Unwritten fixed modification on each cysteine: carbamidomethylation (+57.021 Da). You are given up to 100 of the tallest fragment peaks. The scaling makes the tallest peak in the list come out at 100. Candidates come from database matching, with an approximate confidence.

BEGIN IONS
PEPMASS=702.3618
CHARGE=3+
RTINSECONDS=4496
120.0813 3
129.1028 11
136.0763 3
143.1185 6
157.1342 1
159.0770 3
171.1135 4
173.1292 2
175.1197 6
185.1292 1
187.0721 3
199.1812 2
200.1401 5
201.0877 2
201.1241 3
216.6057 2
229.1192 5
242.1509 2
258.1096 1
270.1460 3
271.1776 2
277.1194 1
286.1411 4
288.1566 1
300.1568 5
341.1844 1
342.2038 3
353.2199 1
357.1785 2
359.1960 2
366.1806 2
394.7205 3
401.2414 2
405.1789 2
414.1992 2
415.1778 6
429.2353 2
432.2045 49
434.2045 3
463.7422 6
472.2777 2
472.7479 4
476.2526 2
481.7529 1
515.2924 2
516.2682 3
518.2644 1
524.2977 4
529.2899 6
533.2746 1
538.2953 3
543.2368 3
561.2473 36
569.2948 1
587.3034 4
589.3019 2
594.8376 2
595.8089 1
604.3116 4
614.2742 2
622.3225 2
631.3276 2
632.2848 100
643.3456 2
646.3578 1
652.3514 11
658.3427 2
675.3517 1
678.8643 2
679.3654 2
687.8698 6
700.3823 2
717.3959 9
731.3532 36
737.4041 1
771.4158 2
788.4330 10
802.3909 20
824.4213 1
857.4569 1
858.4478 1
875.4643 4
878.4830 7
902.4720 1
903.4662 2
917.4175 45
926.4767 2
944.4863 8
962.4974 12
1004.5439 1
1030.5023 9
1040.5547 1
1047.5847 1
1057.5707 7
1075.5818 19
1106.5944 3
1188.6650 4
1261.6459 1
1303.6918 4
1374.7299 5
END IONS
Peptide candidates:
1. AKFEQLASSLIDAVAEPCR: confident, 99%
Formula: C91H149N25O30S | Calculated monoisotopic mass: 2104.0623 Da | Error: +0.6 ppm | Measured neutral mass: 2104.064 Da
Ions assigned:
120.0813: Imm-F
143.1185: int. AV-CO
157.1342: int. LA-CO
159.0770: int. AS
171.1135: int. AV
173.1292: int. SL-CO
175.1197: y(1)
185.1292: int. LA
187.0721: int. DA
200.1401: b(2)
201.0877: int. AE
201.1241: int. SL
216.6057: y(3)++
229.1192: int. ID
242.1509: int. QL
258.1096: int. EQ
270.1460: int. SSL-H2O
277.1194: int. FE
286.1411: int. DAV
288.1566: int. SSL
300.1568: int. IDA
342.2038: int. LID
357.1785: y(6)-H2O++
359.1960: int. LASS
366.1806: y(6)++
394.7205: b(7)++
401.2414: int. SSLI
405.1789: int. FEQ
415.1778: y(3)-NH3
429.2353: b(8)-H2O++
432.2045: y(3)
472.7479: b(9)-H2O++
476.2526: b(4)
481.7529: b(9)++
518.2644: int. FEQL
529.2899: b(10)-H2O++
533.2746: int. KFEQ
538.2953: b(10)++
543.2368: y(4)-H2O
561.2473: y(4)
594.8376: b(11)++
604.3116: b(5)
614.2742: y(5)-H2O
632.2848: y(5)
643.3456: b(12)-H2O++
652.3514: b(12)++
678.8643: b(13)-H2O++
679.3654: b(13)-H2O++ isotope
687.8698: b(13)++
717.3959: b(6)
731.3532: y(6)
737.4041: b(14)++
788.4330: b(7)
802.3909: y(7)
857.4569: b(8)-H2O
875.4643: b(8)
917.4175: y(8)
944.4863: b(9)-H2O
962.4974: b(9)
1030.5023: y(9)
1047.5847: a(10)
1057.5707: b(10)-H2O
1075.5818: b(10)
1188.6650: b(11)
1303.6918: b(12)
1374.7299: b(13)

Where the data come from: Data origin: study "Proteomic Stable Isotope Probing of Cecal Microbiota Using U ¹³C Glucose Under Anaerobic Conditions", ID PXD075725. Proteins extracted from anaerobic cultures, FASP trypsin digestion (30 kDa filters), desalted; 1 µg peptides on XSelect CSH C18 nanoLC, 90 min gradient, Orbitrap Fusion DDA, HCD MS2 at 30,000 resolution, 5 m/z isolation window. Sample details: organism: mouse cecal microbiota; treatment: 100% U-13C glucose labelling; medium: deoxygenated M9 medium with 0.3 g/L sodium thioglycolate; setting: anaerobic incubation. The digesting enzyme was trypsin. The instrument in this experiment was Orbitrap Fusion Lumos; ions were fragmented by HCD.